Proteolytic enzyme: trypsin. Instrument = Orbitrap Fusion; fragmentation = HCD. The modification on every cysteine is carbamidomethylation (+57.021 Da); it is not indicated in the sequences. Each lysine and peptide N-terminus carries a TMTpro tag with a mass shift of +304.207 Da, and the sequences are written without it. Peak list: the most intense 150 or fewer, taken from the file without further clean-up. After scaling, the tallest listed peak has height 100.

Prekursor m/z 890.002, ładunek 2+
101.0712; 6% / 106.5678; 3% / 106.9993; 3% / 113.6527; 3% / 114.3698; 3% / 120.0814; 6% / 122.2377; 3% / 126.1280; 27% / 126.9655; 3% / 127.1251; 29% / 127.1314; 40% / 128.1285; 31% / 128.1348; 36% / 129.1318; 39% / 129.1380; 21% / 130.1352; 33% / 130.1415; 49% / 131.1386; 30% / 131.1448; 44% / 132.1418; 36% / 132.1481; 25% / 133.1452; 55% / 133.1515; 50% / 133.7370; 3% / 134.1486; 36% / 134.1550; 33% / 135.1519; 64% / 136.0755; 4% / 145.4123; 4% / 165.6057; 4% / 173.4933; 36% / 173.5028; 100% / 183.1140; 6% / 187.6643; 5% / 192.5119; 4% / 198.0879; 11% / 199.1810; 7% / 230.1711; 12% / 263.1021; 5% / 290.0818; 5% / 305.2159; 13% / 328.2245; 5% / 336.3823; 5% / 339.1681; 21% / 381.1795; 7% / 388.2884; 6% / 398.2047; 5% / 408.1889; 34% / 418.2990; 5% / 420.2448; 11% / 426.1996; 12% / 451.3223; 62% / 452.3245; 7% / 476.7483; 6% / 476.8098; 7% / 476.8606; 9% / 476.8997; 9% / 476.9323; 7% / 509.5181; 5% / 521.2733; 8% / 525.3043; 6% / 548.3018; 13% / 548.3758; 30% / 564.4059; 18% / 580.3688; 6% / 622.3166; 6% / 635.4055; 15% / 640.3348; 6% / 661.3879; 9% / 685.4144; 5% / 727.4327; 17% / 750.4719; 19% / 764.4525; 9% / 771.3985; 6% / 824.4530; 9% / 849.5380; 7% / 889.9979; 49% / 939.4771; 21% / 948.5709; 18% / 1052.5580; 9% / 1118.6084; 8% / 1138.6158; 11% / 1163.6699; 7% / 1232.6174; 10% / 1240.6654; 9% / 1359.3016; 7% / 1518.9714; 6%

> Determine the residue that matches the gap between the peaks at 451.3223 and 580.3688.
For a gap of 129.0465, the match is glutamine (Q) with deamidation, with residue mass 129.0426.

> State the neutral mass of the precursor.
Taking the proton mass 1.00728 off the m/z and then multiplying by 2 gives 1777.989 Da.

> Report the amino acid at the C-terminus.
Residue: lysine (K).

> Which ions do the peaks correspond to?
| m/z | ion |
|---|---|
| 451.32 | y1 +K |
| 580.37 | y2 +Q(deam) |
| 727.43 | y3 +F |
| 1118.61 | y6 +YDI |
| 420.24 | b1 +D |
| 548.30 | b2 +Q |
| 661.39 | b3 +I |
| 824.45 | b4 +Y |
| 939.48 | b5 +D |
| 1052.56 | b6 +I |
| 890.00 | p 2+ |
| 101.07 | immonium Q |
| 120.08 | immonium F |
| 136.08 | immonium Y |
| 305.22 | tag ion |
| 126.13 | reporter |
| 127.13 | reporter |
| 127.13 | reporter |
| 128.13 | reporter |
| 128.13 | reporter |
| 129.13 | reporter |
| 129.14 | reporter |
| 130.14 | reporter |
| 130.14 | reporter |
| 131.14 | reporter |
| 131.14 | reporter |
| 132.14 | reporter |
| 132.15 | reporter |
| 133.15 | reporter |
| 133.15 | reporter |
| 134.15 | reporter |
| 134.16 | reporter |
| 135.15 | reporter |
| 452.32 | y1 M+1 |

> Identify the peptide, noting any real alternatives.
#1 DQIYDIFQ(deam)K (confidence 90%)